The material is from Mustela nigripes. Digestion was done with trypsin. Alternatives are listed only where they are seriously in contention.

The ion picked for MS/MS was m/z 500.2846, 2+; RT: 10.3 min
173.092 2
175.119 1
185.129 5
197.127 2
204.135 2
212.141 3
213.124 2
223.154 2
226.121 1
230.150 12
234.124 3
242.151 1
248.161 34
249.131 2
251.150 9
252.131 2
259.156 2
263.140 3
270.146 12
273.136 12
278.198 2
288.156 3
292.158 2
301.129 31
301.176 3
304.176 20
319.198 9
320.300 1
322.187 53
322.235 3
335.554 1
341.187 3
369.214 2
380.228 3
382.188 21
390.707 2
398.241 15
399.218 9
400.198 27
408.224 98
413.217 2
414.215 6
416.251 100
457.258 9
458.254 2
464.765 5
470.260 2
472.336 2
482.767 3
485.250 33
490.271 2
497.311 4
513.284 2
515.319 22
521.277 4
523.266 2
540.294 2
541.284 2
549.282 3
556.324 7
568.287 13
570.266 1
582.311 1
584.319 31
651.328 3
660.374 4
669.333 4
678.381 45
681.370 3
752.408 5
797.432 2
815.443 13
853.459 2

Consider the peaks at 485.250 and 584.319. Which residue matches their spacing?
Gap 99.069: valine (V), residue mass 99.068.

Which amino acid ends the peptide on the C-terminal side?
That is lysine (K).

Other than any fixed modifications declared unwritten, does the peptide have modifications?
Negative.

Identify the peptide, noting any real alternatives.
ALHYVPATK 99%

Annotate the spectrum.
248.161 y2
319.198 y3
416.251 y4
515.319 y5
678.381 y6
815.443 y7
408.224 y7++
464.765 y8++
185.129 b2
322.187 b3
485.250 b4
584.319 b5
681.370 b6
341.187 b6++
752.408 b7
853.459 b8
230.150 y2-H2O
398.241 y4-H2O
497.311 y5-H2O
660.374 y6-H2O
797.432 y7-H2O
304.176 b3-H2O
234.124 b4-H2O++
457.258 a4
556.324 a5
173.092 int(AT)
197.127 int(VP)
223.154 int(LH-CO)
251.150 int(LH)
263.140 int(YV)
270.146 int(PAT)
273.136 int(HY-CO)
301.129 int(HY)
369.214 int(VPAT)
400.198 int(HYV)
414.215 int(LHY)
513.284 int(LHYV)